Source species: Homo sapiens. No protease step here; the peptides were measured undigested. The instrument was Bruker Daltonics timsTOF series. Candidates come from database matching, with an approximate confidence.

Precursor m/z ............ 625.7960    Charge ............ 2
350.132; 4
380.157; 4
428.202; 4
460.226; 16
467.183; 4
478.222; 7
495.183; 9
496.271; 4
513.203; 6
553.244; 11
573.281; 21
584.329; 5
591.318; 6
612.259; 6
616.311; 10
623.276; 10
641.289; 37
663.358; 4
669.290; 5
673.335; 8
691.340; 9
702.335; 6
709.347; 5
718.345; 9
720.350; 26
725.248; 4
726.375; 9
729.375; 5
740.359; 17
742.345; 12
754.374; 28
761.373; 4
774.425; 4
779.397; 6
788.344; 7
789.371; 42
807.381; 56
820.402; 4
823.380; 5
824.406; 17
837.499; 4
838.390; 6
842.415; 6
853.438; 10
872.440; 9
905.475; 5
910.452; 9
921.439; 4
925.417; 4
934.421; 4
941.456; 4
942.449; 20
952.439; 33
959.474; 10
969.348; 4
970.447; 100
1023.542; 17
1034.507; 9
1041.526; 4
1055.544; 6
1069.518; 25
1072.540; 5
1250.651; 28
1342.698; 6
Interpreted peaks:
b8: 970.447
b7: 807.381
b7-H2O: 789.371
b8-H2O: 952.439
b6: 720.350
b9: 1069.518
b5: 573.281
a8: 942.449
y8: 1034.507
internal KDFS: 478.222
b6-H2O: 702.335
a7: 779.397
internal DFS: 350.132
a9: 1041.526
y7: 921.439
Putative peptide: SEIKDFSYVY
Est. probability: 99%
Other possibilities: nothing close
Modified residues: none; Elemental formula: C59H83N11O19; Precursor mass error: -7.4 ppm; Cleavages seen: 7 of 9; Taxon: Homo sapiens; Neutral mass: 1249.577 Da